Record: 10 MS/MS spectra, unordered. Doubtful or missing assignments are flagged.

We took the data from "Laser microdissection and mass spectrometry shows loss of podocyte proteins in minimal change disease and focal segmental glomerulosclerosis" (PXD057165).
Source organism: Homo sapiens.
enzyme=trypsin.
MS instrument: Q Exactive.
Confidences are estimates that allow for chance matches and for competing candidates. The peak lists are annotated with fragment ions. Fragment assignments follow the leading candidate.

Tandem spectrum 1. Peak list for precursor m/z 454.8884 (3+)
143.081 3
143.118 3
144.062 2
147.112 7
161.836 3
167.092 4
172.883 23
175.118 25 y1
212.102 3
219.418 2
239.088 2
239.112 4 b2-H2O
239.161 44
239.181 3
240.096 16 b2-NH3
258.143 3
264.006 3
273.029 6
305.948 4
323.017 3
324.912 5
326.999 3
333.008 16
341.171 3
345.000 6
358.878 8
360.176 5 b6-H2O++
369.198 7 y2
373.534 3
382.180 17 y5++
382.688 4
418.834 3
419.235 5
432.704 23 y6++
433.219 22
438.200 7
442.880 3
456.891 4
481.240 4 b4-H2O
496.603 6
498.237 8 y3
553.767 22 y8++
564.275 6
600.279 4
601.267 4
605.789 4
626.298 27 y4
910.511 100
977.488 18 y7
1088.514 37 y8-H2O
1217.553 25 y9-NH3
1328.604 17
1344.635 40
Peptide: QQELTHQEH[Carbamidomethyl]R [75%]

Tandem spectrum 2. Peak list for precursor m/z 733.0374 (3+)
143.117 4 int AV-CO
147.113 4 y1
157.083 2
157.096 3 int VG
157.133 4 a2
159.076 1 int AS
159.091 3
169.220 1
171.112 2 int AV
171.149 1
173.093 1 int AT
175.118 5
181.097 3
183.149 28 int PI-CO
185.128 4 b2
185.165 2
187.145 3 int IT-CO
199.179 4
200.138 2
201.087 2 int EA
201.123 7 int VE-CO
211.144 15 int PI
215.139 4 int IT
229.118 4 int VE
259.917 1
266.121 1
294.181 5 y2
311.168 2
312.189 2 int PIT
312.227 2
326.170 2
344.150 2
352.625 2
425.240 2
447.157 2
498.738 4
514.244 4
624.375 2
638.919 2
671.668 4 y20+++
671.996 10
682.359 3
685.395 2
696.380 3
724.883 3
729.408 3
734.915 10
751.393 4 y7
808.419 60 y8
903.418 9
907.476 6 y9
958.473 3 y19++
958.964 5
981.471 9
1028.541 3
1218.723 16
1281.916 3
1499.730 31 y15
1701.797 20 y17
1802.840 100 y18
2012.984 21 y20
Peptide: LAPITSDPTEATAVGAVEASFK + a sodium ion in place of a proton (+21.982 Da) (site open) [40%]

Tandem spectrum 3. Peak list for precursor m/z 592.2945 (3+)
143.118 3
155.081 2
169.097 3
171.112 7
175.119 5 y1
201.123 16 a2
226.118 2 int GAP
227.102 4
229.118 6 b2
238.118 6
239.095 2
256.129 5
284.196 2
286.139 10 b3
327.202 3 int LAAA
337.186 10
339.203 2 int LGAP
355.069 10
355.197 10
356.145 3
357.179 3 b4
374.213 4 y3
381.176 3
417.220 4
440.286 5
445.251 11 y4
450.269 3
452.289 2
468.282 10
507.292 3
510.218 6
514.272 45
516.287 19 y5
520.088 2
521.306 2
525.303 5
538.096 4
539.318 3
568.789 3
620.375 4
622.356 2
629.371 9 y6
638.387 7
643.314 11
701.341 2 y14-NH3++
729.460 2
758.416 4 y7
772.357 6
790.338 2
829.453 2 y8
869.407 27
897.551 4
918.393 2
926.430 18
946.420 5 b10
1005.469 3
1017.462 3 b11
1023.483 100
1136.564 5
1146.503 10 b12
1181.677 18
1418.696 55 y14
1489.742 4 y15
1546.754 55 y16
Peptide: DLGAPQAAAEAELAAAQR + a sodium ion in place of a proton (+21.982 Da) (site open) [90%]

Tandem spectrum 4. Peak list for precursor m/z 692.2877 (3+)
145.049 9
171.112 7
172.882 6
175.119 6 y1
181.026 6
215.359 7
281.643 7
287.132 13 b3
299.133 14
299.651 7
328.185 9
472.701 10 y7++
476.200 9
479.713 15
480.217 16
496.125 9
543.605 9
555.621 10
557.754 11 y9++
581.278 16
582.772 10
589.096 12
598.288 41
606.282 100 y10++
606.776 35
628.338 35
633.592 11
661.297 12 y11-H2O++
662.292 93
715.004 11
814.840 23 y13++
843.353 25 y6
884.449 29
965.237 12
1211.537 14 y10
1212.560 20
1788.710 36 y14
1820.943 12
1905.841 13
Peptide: TGQC[Carbamidomethyl]EC[Carbamidomethyl]QPGITGQH[Carbamidomethyl]C[Carbamidomethyl]ER [35%]

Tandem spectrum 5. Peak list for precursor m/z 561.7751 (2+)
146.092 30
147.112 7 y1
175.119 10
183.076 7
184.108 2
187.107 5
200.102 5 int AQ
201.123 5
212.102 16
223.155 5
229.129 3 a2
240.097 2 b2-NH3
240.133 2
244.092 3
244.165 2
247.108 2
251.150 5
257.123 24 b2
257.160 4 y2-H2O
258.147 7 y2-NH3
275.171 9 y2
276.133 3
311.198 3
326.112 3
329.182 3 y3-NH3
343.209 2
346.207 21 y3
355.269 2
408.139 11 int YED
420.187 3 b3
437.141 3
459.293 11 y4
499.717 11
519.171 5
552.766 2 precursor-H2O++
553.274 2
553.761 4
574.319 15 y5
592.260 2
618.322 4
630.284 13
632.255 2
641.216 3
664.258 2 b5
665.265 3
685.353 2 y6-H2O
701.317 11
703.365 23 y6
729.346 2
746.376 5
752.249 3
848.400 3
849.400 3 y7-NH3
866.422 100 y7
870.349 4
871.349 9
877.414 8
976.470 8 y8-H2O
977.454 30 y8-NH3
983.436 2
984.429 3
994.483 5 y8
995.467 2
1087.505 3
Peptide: [Carbamidomethyl]-AQYEDIAQK [80%]

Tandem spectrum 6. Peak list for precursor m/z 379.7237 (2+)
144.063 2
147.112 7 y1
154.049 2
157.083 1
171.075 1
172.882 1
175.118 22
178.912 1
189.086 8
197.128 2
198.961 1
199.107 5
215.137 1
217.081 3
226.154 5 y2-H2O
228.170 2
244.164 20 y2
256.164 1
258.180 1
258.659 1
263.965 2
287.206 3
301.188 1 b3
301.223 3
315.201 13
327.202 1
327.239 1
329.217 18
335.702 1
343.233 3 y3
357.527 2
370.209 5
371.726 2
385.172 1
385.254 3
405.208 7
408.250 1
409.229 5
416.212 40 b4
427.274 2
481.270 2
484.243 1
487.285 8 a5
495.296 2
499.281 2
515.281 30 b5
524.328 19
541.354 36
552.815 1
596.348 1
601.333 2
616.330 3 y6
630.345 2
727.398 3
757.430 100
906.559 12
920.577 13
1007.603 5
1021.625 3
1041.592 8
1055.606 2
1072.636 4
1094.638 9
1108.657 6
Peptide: K[Methyl]GTDVPK [85%]

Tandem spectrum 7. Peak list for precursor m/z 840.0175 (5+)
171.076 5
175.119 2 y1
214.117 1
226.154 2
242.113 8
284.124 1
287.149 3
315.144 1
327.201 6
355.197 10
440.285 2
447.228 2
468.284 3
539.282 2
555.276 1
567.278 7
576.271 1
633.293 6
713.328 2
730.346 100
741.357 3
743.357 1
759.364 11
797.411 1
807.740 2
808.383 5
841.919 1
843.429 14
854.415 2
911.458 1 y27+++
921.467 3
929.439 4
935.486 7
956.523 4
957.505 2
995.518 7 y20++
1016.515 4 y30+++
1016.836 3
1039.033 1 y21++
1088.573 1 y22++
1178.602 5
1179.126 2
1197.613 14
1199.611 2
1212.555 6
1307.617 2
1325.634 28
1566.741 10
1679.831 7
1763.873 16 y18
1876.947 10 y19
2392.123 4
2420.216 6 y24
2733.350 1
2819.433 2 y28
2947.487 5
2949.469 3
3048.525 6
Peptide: ESSSSAERQWVESSPKPM[Oxidation]VSLLGSGRPTGSPLSAEFSGTR at M+1 [55%] or ESSSSAERQWVESSPKP[Oxidation]MVSLLGSGRPTGSPLSAEFSGTR at M+1 [25%]
These differ only in where the modification sits.

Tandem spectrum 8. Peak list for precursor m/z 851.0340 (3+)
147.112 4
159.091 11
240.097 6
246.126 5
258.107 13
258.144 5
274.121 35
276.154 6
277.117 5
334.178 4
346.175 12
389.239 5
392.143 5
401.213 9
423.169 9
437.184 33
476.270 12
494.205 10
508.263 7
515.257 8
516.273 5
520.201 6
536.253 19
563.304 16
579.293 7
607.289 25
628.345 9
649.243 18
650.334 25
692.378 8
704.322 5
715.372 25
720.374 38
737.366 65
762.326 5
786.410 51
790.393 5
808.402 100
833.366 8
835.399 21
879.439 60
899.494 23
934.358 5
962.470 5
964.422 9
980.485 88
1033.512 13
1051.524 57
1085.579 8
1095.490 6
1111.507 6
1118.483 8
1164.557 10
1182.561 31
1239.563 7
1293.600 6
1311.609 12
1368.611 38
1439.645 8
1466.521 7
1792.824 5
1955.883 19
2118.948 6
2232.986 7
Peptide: unassigned

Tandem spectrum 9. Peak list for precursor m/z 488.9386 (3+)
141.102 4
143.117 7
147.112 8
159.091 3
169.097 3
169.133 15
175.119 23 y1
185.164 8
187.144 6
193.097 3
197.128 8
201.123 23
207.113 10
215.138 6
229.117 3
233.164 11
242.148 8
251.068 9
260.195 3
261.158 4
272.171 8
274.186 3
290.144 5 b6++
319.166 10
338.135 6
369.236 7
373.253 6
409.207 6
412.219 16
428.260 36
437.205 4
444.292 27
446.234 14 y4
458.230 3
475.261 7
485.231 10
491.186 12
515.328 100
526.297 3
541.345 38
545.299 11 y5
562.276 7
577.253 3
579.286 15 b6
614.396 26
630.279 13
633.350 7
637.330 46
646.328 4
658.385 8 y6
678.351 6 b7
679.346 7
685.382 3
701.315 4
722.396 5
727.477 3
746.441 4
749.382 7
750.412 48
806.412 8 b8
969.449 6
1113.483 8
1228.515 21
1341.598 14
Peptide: EHAGLAVQLVAAER at M+1 [50%]

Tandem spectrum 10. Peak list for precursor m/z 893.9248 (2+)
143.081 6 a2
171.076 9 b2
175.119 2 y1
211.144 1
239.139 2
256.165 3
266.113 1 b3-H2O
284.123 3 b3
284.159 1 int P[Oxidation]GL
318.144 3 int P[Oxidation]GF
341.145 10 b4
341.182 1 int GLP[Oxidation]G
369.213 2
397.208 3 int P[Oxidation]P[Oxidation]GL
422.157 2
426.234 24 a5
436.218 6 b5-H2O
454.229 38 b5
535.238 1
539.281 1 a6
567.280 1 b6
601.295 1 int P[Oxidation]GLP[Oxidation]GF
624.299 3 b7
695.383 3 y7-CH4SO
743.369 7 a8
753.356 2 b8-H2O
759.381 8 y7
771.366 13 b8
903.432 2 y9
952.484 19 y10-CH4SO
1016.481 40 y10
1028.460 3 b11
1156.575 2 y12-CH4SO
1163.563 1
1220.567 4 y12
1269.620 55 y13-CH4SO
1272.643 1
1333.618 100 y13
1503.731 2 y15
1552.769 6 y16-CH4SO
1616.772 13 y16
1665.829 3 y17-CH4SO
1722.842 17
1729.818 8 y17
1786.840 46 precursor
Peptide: GP[Oxidation]P[Oxidation]GLP[Oxidation]GFP[Oxidation]GSP[Oxidation]GPM[Oxidation]GIR [55%] or GP[Oxidation]P[Oxidation]GLP[Oxidation]GFP[Oxidation]GSP[Oxidation]GP[Oxidation]MGIR [15%]
These differ only in where the modification sits.